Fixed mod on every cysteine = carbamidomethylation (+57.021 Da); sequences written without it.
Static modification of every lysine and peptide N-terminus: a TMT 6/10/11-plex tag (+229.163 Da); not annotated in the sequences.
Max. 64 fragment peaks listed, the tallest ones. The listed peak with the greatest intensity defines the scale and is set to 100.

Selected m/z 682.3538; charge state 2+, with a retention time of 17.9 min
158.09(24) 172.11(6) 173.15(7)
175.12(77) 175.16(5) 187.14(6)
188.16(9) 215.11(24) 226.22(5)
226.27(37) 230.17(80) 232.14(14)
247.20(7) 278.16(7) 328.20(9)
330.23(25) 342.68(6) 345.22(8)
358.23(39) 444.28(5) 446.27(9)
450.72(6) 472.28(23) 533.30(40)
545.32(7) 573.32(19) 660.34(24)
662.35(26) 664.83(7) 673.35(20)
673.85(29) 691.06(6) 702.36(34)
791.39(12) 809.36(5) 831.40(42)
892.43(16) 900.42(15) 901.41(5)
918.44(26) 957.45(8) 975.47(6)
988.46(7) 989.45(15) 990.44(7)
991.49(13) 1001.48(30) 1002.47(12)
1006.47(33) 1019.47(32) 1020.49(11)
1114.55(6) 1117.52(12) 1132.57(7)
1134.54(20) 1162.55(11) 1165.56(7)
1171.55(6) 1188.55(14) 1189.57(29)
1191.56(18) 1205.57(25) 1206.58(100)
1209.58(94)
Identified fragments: cleaved tag (230.17), y(1)+ (175.12), b(5)+ (831.40), y(5)+ (533.30), b(1)+ (358.23), b(4)+ (702.36), y(9)+ (1006.47), b(7)+ (1019.47), b(7)-H2O+ (1001.48), b(9)+ (1189.57), precursor-NH3++ (673.85), y(6)+ (662.35), b(6)+ (918.44), a(1)+ (330.23), y(2)-NH3+ (215.11), y(1)-NH3+ (158.09), b(2)+ (472.28), precursor-H2O++ (673.35), b(3)+ (573.32), y(8)+ (892.43), y(9)-NH3+ (989.45), b(6)-H2O+ (900.42), y(2)+ (232.14), a(7)+ (991.49), y(7)+ (791.39), b(7)-NH3+ (1002.47), y(3)-NH3+ (328.20), y(4)+ (446.27), y(3)+ (345.22), y(9)-H2O+ (988.46), a(3)+ (545.32), b(8)+ (1132.57), b(8)-H2O+ (1114.55), a(2)+ (444.28), b(6)-NH3+ (901.41)
Interpretation: QNTEESTIGR
Confidence in the match: 99%
Mods: only the fixed ones | Chemical formula: C52[13C]4H95N16[15N]O22 | Theoretical neutral mass: 1362.6942 Da | Precursor error: -0.9 ppm | Protein match: Zinc transporter ZIP10 (SLC39A10, Q9ULF5) | Residues: 534-543 | Neutral mass: 1362.693 Da | Order not fixed by the main ion series: none

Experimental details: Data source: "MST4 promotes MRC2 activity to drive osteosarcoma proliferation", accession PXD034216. Species: Homo sapiens. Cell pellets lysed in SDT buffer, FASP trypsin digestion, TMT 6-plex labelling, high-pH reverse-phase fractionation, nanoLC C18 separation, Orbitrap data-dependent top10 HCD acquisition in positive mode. The sample: strain: SaOS-2; material: osteosarcoma cells; tmt mix: MST4 overexpression and empty vector control, three replicates each. The protein sample was treated with trypsin for digestion. Acquisition: HCD on Orbitrap Fusion.